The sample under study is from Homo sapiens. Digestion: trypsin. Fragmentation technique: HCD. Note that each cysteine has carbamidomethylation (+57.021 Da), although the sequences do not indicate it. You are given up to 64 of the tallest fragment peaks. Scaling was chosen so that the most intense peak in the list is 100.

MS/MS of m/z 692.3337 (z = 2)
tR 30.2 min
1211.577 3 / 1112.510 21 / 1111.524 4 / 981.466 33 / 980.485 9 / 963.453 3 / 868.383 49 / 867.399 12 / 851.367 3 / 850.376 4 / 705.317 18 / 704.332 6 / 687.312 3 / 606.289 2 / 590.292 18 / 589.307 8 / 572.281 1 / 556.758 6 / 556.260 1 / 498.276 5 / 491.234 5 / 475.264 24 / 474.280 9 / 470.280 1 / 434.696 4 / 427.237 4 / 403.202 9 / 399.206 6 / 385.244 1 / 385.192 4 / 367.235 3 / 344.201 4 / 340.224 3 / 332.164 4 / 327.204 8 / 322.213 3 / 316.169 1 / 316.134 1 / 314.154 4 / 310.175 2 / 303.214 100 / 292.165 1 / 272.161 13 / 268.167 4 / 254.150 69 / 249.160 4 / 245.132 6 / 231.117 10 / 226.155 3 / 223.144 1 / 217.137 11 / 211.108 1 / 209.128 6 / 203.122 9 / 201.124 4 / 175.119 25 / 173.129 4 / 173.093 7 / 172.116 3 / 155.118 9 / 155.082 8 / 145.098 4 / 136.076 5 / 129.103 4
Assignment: ATVMLYDDGN(+0.98)KR [0.99]
Mods: deamidation on N10
Molecular formula: C58H94N16O21S
Calculated monoisotopic mass: 1382.6500 Da
Precursor error: +2.0 ppm
Explained intensity: 80%
Cleavages seen: 9 of 11
From protein: Vasodilator-stimulated phosphoprotein (VASP, P50552)
Precursor neutral mass: 1382.653 Da
Residues whose order the peaks leave open: A1-T2, G9-N10
Peak annotations: {"136.08": "immonium Y", "145.10": "a2", "155.08": "b2-H2O", "173.09": "b2", "173.13": "internal TV-CO", "175.12": "y1", "201.12": "internal TV", "203.12": "internal VM-CO", "217.14": "internal ML-CO", "231.12": "internal VM", "245.13": "internal ML", "254.15": "b3-H2O", "272.16": "b3", "303.21": "y2", "314.15": "internal TVM-H2O", "332.16": "internal TVM", "344.20": "internal VML", "385.19": "b4-H2O", "403.20": "b4", "434.70": "y7^2", "475.26": "y4", "491.23": "y8^2", "498.28": "b5-H2O", "556.76": "y9^2", "572.28": "y5-H2O", "590.29": "y5", "606.29": "y10^2", "687.31": "y6-H2O", "705.32": "y6", "850.38": "y7-H2O", "868.38": "y7", "963.45": "y8-H2O", "981.47": "y8", "1112.51": "y9", "1211.58": "y10"}